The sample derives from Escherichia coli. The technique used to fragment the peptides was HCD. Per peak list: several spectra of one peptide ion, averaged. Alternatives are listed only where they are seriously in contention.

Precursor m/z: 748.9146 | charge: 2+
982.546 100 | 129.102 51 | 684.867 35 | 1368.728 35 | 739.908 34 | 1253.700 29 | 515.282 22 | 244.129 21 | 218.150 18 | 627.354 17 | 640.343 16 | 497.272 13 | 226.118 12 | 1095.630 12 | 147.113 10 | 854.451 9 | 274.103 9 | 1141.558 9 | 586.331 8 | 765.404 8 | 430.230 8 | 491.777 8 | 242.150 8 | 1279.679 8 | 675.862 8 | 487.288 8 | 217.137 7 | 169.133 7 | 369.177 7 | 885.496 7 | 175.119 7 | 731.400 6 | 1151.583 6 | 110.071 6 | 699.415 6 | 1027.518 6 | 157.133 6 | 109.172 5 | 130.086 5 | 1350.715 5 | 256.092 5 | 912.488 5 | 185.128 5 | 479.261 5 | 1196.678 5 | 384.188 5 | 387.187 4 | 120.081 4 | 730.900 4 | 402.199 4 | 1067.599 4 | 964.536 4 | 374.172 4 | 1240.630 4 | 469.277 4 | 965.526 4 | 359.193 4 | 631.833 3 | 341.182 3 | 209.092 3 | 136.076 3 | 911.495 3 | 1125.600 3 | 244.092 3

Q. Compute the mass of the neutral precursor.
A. 1495.815 Da [(m/z − 1.00728) × 2].

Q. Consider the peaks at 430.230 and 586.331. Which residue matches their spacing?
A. Difference 156.101, in line with arginine (R) (residue mass 156.101).

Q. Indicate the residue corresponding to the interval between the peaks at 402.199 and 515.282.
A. Gap: 113.083 | Match: leucine or isoleucine (L/I) | Residue mass: 113.084

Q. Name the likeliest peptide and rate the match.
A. KN[Deamidated]GTLPWLRPDAK (confidence 0.99)

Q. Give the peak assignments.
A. y1-H2O = 129.102, y1-NH3 = 130.086, y1 = 147.113, y2 = 218.150, b2-H2O = 226.118, b2 = 244.129, N[Deamidated]GT-H2O internal = 256.092, N[Deamidated]GT internal = 274.103, b4-H2O = 384.188, N[Deamidated]GTL internal = 387.187, b4 = 402.199, y4 = 430.230, a5 = 487.288, y8++ = 491.777, b5-H2O = 497.272, b5 = 515.282, y5 = 586.331, y11++ = 627.354, b11-NH3++ = 631.833, b11++ = 640.343, b12++ = 675.862, y12++ = 684.867, y6 = 699.415, p-H2O++ = 739.908, PWLRPD internal = 765.404, y7 = 885.496, b8 = 911.495, y8-H2O = 964.536, y8-NH3 = 965.526, y8 = 982.546, b9 = 1067.599, y9 = 1095.630, y10 = 1196.678, y11 = 1253.700, b11 = 1279.679, b12 = 1350.715, y12 = 1368.728

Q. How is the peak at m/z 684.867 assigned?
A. The annotation at m/z 684.867 is y12++, which stands for the last 12 residues (NGTLPWLRPDAK), charge 2+.

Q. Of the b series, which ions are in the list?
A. b2, b4, b5, b8, b9, b11 and b12.